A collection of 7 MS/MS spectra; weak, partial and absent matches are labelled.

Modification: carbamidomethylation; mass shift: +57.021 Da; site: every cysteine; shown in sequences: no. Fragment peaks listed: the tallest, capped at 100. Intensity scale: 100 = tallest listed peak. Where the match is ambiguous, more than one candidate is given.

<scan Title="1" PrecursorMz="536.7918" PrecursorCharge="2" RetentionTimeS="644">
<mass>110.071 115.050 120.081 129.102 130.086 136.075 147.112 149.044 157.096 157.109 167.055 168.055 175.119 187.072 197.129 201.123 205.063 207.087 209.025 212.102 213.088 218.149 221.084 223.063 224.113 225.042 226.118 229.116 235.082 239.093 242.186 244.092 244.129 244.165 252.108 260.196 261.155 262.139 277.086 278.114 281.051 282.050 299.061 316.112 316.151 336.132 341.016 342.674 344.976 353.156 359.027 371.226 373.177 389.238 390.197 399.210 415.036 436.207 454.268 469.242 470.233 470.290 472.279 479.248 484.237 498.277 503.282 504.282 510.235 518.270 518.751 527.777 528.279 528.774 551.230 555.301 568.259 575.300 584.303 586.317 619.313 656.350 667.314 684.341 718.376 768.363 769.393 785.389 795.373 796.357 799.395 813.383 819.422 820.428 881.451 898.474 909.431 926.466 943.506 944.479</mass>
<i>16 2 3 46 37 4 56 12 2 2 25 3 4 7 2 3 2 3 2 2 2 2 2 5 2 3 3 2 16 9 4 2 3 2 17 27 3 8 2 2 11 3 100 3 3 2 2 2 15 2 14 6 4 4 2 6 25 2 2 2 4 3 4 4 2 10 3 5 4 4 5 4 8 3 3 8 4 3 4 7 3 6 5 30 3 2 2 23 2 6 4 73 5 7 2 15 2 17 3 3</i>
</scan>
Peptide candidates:
1) RNQVGEELK, probability 99%
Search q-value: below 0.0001
Annotated peaks: y1-H2O 129.102; y1-NH3 130.086; y1 147.112; int. VG 157.096; int. GE 187.072; y2-H2O 242.186; y2 260.196; int. GEE 316.112; b6 2+ 342.674; y3-H2O 371.226; y3 389.238; b3 399.210; b4 498.277; precursor-NH3 2+ 528.279; b5 555.301; y5 575.300; a6 656.350; b6-NH3 667.314; b6 684.341; a7 785.389; b7-H2O 795.373; b7-NH3 796.357; b7 813.383; a8 898.474; b8 926.466

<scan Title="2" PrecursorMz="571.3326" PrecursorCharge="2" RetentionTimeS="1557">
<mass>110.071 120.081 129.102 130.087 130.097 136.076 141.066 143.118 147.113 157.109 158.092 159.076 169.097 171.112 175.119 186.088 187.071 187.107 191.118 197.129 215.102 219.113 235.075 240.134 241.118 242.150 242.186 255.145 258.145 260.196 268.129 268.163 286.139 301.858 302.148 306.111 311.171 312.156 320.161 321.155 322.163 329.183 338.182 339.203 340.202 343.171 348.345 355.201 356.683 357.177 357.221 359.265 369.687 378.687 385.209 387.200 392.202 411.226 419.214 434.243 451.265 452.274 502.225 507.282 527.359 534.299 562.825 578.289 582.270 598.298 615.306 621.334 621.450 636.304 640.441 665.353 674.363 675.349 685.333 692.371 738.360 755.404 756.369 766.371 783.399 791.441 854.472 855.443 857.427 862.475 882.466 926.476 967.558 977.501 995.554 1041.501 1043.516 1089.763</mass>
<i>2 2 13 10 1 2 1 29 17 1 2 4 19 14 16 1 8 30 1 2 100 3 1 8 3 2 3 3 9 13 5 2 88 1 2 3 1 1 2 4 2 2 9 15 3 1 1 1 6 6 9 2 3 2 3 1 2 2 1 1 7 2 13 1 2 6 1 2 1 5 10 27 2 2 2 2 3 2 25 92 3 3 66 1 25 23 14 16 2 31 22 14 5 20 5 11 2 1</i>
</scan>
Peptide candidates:
1) RTEDIPAVLK, probability 90%
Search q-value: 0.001
Annotated peaks: y1-H2O 129.102; y1-NH3 130.087; y1 147.113; y2-H2O 242.186; y2 260.196; b6 2+ 356.683; y3 359.265; b3 387.200; b7 2+ 392.202; y8-NH3 2+ 434.243; b4 502.225; y5 527.359; precursor-NH3 2+ 562.825; b5 615.306; y6 640.441; a7 755.404; b7-NH3 766.371; b7 783.399; a8 854.472; b8 882.466; a9 967.558; b9 995.554

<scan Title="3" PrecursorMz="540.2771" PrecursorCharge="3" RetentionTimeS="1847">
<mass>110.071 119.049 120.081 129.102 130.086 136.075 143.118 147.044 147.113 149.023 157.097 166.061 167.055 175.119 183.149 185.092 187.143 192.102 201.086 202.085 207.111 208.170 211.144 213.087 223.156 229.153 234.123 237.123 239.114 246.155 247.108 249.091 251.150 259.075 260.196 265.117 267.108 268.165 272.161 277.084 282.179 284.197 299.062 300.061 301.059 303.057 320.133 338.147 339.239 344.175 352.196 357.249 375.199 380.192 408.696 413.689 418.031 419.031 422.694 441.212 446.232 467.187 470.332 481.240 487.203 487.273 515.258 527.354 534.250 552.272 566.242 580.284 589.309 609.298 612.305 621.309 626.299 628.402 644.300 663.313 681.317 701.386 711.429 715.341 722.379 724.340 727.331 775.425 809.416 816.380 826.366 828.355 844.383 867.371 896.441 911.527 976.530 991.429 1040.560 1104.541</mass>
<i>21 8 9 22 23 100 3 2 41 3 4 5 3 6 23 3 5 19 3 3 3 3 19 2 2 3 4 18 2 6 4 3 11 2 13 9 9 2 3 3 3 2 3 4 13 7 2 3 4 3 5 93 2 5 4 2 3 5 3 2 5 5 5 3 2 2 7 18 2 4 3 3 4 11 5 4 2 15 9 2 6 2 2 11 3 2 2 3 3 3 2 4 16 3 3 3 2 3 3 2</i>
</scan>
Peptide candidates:
1) YTIHEAEM[Oxidation]TGIPLK, probability 99%
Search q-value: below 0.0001
Annotated peaks: H immonium 110.071; y1-H2O 129.102; y1-NH3 130.086; Y immonium 136.075; y1 147.113; int. IP-CO 183.149; int. EA 201.086; int. IP 211.144; int. IH-CO 223.156; a2 237.123; int. HE-CO 239.114; b2-H2O 247.108; int. M[Oxidation]T 249.091; int. IH 251.150; int. EM[Oxidation]-H2O 259.075; y2 260.196; b2 265.117; int. HE 267.108; int. GIP 268.165; int. TGI 272.161; int. EM[Oxidation] 277.084; int. HEA-H2O 320.133; int. HEA 338.147; y3-H2O 339.239; int. TIH 352.196; y3 357.249; int. IHE 380.192; b7-H2O 2+ 413.689; b7 2+ 422.694; int. HEAE 467.187; y4 470.332; int. TIHE 481.240; b8-H2O 2+ 487.203; b4 515.258; y5 527.354; b10-H2O 2+ 566.242; y11-CH4SO 2+ 589.309; y11-H2O 2+ 612.305; y11 2+ 621.309; b5-H2O 626.299; y6 628.402; b5 644.300; b6 715.341; b7-H2O 826.366; b7 844.383; y10-CH4SO 1040.560

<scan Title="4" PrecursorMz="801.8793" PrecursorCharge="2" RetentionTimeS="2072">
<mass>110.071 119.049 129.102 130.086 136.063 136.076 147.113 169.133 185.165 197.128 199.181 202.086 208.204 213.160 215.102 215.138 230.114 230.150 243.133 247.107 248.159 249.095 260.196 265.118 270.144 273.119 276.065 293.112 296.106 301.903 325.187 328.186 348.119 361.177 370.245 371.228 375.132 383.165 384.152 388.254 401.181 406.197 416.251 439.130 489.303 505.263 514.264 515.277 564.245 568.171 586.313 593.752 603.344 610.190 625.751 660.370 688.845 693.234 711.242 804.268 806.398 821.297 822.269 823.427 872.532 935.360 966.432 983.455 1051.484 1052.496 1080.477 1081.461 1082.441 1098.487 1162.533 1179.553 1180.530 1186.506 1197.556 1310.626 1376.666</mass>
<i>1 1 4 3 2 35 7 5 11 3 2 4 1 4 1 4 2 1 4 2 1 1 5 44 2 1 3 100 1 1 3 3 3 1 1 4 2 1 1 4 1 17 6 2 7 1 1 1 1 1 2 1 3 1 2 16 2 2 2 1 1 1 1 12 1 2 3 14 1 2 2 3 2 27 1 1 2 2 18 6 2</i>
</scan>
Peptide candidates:
1) YEIVDCYGNTQLK, probability 99%
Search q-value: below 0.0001
Annotated peaks: y1-H2O 129.102; y1-NH3 130.086; Y immonium 136.076; y1 147.113; int. IV-CO 185.165; int. IV 213.160; int. VD 215.102; int. EI-CO 215.138; int. TQ 230.114; int. EI 243.133; y2 260.196; a2 265.118; int. GNT 273.119; int. DC 276.065; b2 293.112; int. IVD 328.186; y3-H2O 370.245; y3-NH3 371.228; int. VDC 375.132; y3 388.254; b3 406.197; int. DCY 439.130; y4 489.303; b4 505.263; y5-NH3 586.313; y5 603.344; y6 660.370; y7-NH3 806.398; y7 823.427; y8-NH3 966.432; y8 983.455; y9-H2O 1080.477; y9-NH3 1081.461; y9 1098.487; y10-H2O 1179.553; y10-NH3 1180.530; y10 1197.556; y11 1310.626

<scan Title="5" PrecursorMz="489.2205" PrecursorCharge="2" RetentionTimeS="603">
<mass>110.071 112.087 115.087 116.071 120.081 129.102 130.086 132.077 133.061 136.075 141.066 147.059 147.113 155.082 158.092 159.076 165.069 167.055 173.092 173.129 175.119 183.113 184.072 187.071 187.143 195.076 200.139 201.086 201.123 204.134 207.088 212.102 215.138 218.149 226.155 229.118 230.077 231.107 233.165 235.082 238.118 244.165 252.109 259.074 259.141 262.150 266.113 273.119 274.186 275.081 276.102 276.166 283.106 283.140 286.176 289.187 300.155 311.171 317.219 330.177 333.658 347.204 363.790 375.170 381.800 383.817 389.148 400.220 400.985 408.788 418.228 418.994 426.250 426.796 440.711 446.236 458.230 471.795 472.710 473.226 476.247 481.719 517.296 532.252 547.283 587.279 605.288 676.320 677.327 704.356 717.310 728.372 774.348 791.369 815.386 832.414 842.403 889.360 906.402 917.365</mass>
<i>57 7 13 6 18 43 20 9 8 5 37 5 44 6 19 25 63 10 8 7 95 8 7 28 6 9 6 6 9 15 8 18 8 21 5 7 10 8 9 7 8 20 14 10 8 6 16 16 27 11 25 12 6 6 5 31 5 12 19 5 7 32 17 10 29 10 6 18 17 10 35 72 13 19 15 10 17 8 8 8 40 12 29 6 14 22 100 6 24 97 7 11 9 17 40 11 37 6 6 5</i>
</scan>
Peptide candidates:
1) ADNCVEAAK, probability 99%
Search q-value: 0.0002
Annotated peaks: y1-H2O 129.102; y1-NH3 130.086; y1 147.113; a2 159.076; b2 187.071; y2-H2O 200.139; y2-NH3 201.123; y2 218.149; a3 273.119; b3-H2O 283.106; y3 289.187; y4-H2O 400.220; y4 418.228; y5 517.296; y6 677.327; y7-NH3 774.348; y7 791.369; y8 906.402

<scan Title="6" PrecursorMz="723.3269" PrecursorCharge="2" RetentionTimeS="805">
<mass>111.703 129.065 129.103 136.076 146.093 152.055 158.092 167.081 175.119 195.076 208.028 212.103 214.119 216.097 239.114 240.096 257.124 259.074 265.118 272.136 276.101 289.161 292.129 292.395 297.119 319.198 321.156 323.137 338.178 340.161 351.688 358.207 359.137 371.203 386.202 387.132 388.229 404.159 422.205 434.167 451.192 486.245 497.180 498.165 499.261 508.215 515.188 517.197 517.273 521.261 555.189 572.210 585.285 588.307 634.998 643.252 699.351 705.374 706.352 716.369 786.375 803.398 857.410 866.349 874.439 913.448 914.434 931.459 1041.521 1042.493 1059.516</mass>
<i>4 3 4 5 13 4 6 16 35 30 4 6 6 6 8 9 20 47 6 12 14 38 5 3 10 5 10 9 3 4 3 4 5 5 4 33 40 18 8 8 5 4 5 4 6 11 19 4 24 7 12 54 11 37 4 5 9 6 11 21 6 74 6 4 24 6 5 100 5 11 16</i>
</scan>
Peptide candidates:
1) [Gln->pyro-Glu]-QM[Oxidation]QQGASQAEVNR, probability 99%
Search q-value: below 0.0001
Annotated peaks: int. GA 129.065; y1-NH3 158.092; y1 175.119; b2-CH4SO 195.076; int. VN 214.119; int. SQ 216.097; int. QQ 257.124; b2 259.074; y2-NH3 272.136; int. M[Oxidation]Q 276.101; y2 289.161; b3-CH4SO 323.137; a3 359.137; y3-NH3 371.203; b3 387.132; y3 388.229; int. M[Oxidation]QQ 404.159; b4-CH4SO 451.192; b4-H2O 497.180; b4-NH3 498.165; y4-H2O 499.261; b5-CH4SO 508.215; b4 515.188; y4 517.273; y10-H2O 2+ 521.261; b5-NH3 555.189; b5 572.210; y11-H2O 2+ 585.285; y5 588.307; b6 643.252; y6 716.369; y7-NH3 786.375; y7 803.398; y8-NH3 857.410; y8 874.439; y9-H2O 913.448; y9-NH3 914.434; y9 931.459; y10-NH3 1042.493; y10 1059.516

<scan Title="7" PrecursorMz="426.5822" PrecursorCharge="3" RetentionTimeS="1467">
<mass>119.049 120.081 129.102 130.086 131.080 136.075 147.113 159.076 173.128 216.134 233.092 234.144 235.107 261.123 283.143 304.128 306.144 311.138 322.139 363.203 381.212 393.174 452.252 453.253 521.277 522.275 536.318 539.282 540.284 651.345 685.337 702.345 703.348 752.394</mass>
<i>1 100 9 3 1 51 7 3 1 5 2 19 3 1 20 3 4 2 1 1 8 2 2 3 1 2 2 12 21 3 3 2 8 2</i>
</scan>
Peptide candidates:
1) RPLLQVDSPPR, probability 60%
2) other, probability 40%
Annotated peaks: nothing assigned

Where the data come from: Digestion enzyme: trypsin. Spectra were acquired by HCD fragmentation; the instrument was Q Exactive.